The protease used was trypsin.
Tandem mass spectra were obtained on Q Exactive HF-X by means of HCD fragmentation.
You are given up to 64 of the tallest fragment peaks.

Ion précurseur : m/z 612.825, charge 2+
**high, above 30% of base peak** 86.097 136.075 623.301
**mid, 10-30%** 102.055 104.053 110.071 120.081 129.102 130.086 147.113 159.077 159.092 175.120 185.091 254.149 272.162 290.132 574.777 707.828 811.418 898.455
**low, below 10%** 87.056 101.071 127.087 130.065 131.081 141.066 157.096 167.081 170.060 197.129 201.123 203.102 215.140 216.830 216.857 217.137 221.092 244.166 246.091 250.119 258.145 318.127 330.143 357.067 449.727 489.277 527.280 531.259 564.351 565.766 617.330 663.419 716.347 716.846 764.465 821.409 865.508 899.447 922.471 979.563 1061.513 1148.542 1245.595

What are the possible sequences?
MNNTTVLYLR (prob. 0.99)

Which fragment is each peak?
86.097	L/I immonium
87.056	N immonium
104.053	M immonium
136.075	Y immonium
175.120	y1
246.091	b2
330.143	internal NNT
564.351	y4
663.419	y5
764.465	y6
865.508	y7
979.563	y8

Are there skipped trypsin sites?
No, none.

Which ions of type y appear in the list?
y1, y4, y5, y6, y7 and y8.